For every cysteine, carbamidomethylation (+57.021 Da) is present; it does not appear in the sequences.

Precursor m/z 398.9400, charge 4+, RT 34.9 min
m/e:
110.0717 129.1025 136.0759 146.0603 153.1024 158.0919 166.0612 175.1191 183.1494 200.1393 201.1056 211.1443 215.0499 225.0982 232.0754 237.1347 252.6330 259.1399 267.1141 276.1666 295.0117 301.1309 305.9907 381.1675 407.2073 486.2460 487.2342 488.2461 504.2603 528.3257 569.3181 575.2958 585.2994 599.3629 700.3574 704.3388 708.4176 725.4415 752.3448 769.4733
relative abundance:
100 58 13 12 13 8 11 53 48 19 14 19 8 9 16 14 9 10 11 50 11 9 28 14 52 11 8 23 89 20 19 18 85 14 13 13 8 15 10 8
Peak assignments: [(175.1191, "y1 +R"), (276.1666, "y2 +T"), (407.2073, "y3 +M"), (504.2603, "y4 +P"), (252.6330, "y4++"), (575.2958, "y5 +A"), (704.3388, "y6 +E"), (752.3448, "b6"), (158.0919, "y1-NH3"), (259.1399, "y2-NH3"), (486.2460, "y4-H2O"), (487.2342, "y4-NH3"), (200.1393, "a2"), (225.0982, "int. HS"), (301.1309, "int. HY"), (110.0717, "imm. H"), (136.0759, "imm. Y")]
Interpretation: NLHSHYHEAPMTR
Estimated probability: 0.99
Mods: none; Precursor mass error: -0.3 ppm; Intensity explained: 50%; Protein: Protein O-mannosyl-transferase 2 (POMT2, Q9UKY4); Residues: 422-434; Organism: Homo sapiens

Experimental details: The sample was prepared from Homo sapiens. The sample: strain: HEK293T; material: cells; method: Q Exactive, data-dependent MS/MS. Proteins were proteolysed with trypsin. Fragmentation by HCD.